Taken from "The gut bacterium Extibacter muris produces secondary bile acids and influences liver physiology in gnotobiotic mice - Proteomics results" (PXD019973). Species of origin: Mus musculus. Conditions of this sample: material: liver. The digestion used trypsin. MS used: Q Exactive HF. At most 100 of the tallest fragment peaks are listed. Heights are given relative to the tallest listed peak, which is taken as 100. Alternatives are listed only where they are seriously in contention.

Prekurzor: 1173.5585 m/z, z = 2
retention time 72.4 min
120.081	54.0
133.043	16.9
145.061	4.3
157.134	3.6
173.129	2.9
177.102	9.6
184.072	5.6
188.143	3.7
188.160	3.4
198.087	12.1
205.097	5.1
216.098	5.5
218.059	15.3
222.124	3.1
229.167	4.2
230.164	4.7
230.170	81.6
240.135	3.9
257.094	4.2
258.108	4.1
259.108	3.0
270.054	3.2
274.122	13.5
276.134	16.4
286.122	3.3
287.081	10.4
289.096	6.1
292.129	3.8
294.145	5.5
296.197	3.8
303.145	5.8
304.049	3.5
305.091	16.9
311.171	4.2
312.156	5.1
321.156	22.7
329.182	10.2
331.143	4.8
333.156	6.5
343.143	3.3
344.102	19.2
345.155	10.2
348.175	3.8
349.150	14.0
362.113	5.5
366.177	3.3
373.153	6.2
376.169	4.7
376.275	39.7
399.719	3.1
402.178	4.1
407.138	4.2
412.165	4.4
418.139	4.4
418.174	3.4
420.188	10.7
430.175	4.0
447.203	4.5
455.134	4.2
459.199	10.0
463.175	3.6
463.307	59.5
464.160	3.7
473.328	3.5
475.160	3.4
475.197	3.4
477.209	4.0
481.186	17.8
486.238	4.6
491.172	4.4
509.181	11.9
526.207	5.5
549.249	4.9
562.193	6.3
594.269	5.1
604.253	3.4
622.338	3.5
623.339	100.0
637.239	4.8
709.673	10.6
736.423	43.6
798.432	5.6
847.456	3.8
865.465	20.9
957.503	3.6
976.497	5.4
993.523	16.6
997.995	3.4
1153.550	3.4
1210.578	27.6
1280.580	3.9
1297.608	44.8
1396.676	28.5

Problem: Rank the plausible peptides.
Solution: LC[+57.0215]GSGFQSIVSGC[+57.0215]QEIC[+57.0215]SK[+229.1629]
Confidence: 99%

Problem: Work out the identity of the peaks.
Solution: 376.275 is y1+, 463.307 is y2+, 623.339 is y3+, 736.423 is y4+, 865.465 is y5+, 993.523 is y6+, 1153.550 is y7+, 1210.578 is y8+, 1297.608 is y9+, 1396.676 is y10+, 274.122 is b2+, 331.143 is b3+, 418.174 is b4+, 475.197 is b5+, 847.456 is y5-H2O+, 976.497 is y6-NH3+, 1280.580 is y9-NH3+, 604.253 is b6-H2O+, 303.145 is a3+, 447.203 is a5+, 145.061 is int(GS), 177.102 is int(GF-CO), 198.087 is int(QS-H2O), 205.097 is int(GF), 216.098 is int(QS), 218.059 is int(C[+57.0215]G), 258.108 is int(QE), 276.134 is int(FQ), 287.081 is int(C[+57.0215]GS-H2O), 289.096 is int(C[+57.0215]Q), 292.129 is int(SGF), 305.091 is int(C[+57.0215]GS), 311.171 is int(QSI-H2O), 329.182 is int(QSI), 333.156 is int(GFQ), 349.150 is int(GSGF), 362.113 is int(C[+57.0215]GSG), 418.139 is int(C[+57.0215]QE), 420.188 is int(SGFQ), 475.160 is int(GC[+57.0215]QE), 120.081 is immonium F, 133.043 is immonium C(cam), 230.170 is cleaved tag